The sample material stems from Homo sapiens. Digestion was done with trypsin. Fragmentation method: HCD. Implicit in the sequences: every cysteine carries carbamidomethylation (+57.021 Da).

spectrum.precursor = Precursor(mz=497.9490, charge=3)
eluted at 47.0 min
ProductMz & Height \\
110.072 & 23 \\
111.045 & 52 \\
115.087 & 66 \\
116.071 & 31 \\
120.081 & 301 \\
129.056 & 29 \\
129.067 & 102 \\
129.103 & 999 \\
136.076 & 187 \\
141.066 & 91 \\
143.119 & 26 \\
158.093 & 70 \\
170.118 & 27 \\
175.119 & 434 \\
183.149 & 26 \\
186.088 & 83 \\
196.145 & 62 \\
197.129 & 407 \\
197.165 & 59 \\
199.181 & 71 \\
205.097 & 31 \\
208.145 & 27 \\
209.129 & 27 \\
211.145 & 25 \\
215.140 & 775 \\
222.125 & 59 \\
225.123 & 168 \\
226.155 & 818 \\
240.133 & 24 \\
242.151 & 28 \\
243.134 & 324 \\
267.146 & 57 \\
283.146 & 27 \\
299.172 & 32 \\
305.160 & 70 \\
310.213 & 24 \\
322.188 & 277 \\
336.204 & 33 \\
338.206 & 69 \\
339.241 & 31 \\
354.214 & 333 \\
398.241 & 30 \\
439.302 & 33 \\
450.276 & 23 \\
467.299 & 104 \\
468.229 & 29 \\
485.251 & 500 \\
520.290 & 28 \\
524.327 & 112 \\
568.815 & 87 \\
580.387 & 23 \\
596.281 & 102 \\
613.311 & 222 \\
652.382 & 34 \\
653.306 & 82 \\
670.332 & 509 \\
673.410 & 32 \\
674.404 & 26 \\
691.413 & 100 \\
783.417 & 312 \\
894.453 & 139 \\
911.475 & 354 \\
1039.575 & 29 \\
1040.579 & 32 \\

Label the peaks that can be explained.
175.119 [y1 +R]; 322.188 [y2 +F]; 485.251 [y3 +Y]; 613.311 [y4 +Q]; 670.332 [y5 +G]; 783.417 [y6 +L]; 911.475 [y7 +Q]; 1039.575 [y8 +K]; 520.290 [y8(2+)]; 568.815 [y9(2+) +P]; 243.134 [b2 +EL]; 158.093 [y1-17]; 305.160 [y2-17]; 468.229 [y3-17]; 596.281 [y4-17]; 653.306 [y5-17]; 894.453 [y7-17]; 225.123 [b2-18]; 338.206 [b3-18]; 691.413 [b6-18]; 215.140 [a2]; 183.149 [int. LP-28]; 186.088 [int. GQ]; 211.145 [int. LP]; 226.155 [int. PK]; 242.151 [int. QL]; 299.172 [int. QLG]; 339.241 [int. LPK]; 354.214 [int. PKQ]; 467.299 [int. LPKQ]; 652.382 [int. PKQLGQ]; 120.081 [imm(F)]; 136.076 [imm(Y)]; 1040.579 [y8 iso1]

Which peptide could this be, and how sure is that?
ELLPKQLGQYFR 0.99

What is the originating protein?
Carbonic anhydrase 14 (CA14, Q9ULX7), residues 200 to 211.

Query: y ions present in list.
y1, y2, y3, y4, y5, y6, y7, y8 and y9.